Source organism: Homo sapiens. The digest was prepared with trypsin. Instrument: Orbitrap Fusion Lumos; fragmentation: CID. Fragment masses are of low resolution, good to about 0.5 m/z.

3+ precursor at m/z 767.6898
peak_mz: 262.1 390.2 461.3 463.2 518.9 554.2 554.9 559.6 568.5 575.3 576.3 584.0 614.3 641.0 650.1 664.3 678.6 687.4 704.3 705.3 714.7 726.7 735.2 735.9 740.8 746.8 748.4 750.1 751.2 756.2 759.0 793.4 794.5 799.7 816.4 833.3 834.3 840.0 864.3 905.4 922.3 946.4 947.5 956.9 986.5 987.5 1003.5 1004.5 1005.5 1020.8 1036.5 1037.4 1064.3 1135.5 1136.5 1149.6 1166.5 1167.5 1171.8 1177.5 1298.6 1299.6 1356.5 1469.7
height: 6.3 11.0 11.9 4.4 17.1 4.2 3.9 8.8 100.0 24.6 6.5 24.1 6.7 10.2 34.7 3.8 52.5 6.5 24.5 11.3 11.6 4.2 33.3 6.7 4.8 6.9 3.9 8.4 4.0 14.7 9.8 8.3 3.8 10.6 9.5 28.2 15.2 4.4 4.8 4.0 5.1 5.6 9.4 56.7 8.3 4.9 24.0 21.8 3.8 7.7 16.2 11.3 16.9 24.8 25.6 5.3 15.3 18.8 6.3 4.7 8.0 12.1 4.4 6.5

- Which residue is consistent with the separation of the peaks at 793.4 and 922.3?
  Spacing 128.9 -> glutamate (E), residue mass 129.0.

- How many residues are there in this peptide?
  18 residues in total.

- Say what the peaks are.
  568.5 b8^2 | 956.9 b15^2 | 678.6 b10^2 | 650.1 b9^2 | 735.2 b11^2 | 833.3 y7 | 1135.5 b8 | 575.3 y5 | 704.3 y6 | 584.0 y10^2 | 1003.5 y9 | 518.9 b7^2 | 1064.3 b17^2 | 1036.5 b7 | 1166.5 y10 | 834.3 y7 M+1 | 461.3 y4 | 705.3 y6 M+1 | 1037.4 b7 M+1 | 390.2 y3 | 799.7 b12^2 | 641.0 b9-H2O^2 | 816.4 y7-NH3 | 947.5 b15-H2O^2 | 986.5 y9-NH3 | 793.4 b5 | 1298.6 b9 | 687.4 y6-NH3 | 576.3 y5 M+1 | 262.1 y2 | 946.4 y8 | 1149.6 y10-NH3 | 922.3 b6 | 987.5 y9-NH3 M+1 | 664.3 b4 | 794.5 b5 M+1

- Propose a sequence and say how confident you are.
  1) (+229.16)-M(+15.99)ATDEENVYGLEENAQSR, 99%

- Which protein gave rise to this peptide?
  GTPase IMAP family member 1 (GIMAP1, Q8WWP7), residues 6 to 23.

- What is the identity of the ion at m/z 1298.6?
  m/z 1298.6 is identified as b9, representing the first 9 residues (MATDEENVY), charge 1+.

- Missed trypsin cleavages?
  No missed sites.

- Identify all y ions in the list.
  y2, y3, y4, y5, y6, y7, y8, y9 and y10.